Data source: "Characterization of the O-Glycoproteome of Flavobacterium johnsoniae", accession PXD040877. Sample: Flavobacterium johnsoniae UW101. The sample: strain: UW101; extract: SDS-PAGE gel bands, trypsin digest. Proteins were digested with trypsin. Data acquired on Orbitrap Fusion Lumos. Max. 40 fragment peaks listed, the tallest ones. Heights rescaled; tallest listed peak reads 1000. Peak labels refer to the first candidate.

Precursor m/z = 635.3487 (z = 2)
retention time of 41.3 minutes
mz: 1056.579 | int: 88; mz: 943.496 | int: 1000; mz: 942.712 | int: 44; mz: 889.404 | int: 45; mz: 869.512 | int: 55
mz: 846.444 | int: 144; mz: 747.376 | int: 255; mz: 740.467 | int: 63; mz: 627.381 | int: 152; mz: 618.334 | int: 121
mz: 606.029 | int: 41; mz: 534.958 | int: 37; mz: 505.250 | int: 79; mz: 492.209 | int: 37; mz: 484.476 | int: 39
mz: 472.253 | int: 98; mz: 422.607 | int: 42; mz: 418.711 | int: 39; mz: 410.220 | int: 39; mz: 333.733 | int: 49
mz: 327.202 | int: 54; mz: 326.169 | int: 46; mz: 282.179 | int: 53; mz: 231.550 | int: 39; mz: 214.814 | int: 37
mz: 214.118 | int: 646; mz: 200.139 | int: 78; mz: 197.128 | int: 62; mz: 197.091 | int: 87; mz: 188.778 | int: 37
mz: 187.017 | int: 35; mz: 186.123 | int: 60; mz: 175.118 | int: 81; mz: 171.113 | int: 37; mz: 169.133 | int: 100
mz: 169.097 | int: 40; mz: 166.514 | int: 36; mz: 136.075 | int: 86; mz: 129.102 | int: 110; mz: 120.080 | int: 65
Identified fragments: 943.496: y7 | 214.118: b2 | 747.376: y5 | 846.444: y6 | 618.334: y4 | 169.133: int PV-CO | 472.253: y7^2 | 1056.579: y8 | 197.091: b2-NH3 | 175.118: y1 | 505.250: y3 | 197.128: int PV | 186.123: a2 | 327.202: b3 | 326.169: int PVE
Interpretation: VNLPVEIW[Oxidation]QR [more likely than not]
Observed mass: 1268.683 Da